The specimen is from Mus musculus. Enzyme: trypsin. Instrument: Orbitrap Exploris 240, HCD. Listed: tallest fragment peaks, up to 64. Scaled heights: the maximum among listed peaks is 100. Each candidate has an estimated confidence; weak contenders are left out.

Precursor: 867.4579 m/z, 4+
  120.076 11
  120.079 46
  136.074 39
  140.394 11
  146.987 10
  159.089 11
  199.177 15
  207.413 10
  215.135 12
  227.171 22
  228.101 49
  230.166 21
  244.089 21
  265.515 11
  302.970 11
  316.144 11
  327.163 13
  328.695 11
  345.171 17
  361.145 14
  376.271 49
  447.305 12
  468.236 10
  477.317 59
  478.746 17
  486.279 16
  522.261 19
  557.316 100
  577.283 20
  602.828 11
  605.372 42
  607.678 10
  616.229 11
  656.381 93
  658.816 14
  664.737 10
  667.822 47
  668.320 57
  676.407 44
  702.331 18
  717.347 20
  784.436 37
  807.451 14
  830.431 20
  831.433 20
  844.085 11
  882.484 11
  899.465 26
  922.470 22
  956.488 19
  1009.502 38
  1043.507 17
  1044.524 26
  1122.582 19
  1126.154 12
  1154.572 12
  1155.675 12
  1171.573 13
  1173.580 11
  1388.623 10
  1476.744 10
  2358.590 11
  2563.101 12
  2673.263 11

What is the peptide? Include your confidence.
[+229.1629]-NAAAVQDGSQYSVLLIITDGVISDMAQTK[+229.1629] - 0.99

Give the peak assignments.
136.07,imm. Y
199.18,internal LL-CO
215.14,internal IT
227.17,internal LL
230.17,tag ion
244.09,internal QD
316.14,internal ISD
376.27,y_1
477.32,y_2
486.28,b_3
557.32,b_4
605.37,y_3
656.38,b_5
676.41,y_4
784.44,b_6
807.45,y_5
899.47,b_7
922.47,y_6
956.49,b_8
1009.50,y_7
1043.51,b_9
1122.58,y_8
1171.57,b_10
1476.74,y_12-H2O

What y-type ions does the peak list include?
y1, y2, y3, y4, y5, y6, y7 and y8.

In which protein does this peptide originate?
Copine-5 (Cpne5, Q8JZW4), residues 444 to 472.

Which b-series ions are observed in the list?
b3, b4, b5, b6, b7, b8, b9 and b10.

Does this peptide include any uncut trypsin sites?
Missed sites: 0.